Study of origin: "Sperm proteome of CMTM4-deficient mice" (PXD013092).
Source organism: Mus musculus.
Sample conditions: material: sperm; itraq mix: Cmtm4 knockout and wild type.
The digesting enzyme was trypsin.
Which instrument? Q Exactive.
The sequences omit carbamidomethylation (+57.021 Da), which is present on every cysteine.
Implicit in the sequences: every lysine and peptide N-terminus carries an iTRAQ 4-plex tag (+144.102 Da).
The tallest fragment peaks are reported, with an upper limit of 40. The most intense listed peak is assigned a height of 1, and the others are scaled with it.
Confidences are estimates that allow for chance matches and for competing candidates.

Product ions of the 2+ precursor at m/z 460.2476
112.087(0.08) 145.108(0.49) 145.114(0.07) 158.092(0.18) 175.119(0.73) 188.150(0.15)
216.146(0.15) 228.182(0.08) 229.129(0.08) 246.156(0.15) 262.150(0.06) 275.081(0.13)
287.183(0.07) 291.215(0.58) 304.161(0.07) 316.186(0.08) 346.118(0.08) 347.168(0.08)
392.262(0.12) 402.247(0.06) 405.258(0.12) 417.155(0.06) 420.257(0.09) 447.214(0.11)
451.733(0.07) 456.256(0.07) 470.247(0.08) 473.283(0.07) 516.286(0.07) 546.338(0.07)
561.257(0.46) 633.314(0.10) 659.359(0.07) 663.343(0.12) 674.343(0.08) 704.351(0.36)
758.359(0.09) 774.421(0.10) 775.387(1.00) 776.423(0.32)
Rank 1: AACNLAR
Probability: 99%
Calculated mass: 918.4827 Da
Precursor error: -2.3 ppm
Matched intensity: 51%
Cleavages seen: 6 of 6
From protein: ATP-dependent 6-phosphofructokinase, platelet type (Pfkp, Q9WUA3)
Species: Mus musculus
Precursor neutral mass: 918.481 Da
Residues the ladder does not order: none
Peak annotations:
| m/z | ion |
|---|---|
| 175.12 | y1 |
| 145.11 | tag ion |
| 561.26 | b4 |
| 704.35 | y6 |
| 158.09 | y1-NH3 |
| 246.16 | y2 |
| 188.15 | a1 |
| 216.15 | b1 |
| 275.08 | int CN |
| 447.21 | b3 |
| 633.31 | y5 |
| 674.34 | b5 |
| 229.13 | y2-NH3 |
| 346.12 | int ACN |
| 112.09 | R-NH3 immonium |
| 451.73 | prec-NH3++ |
| 287.18 | b2 |
| 456.26 | y4-NH3 |
| 473.28 | y4 |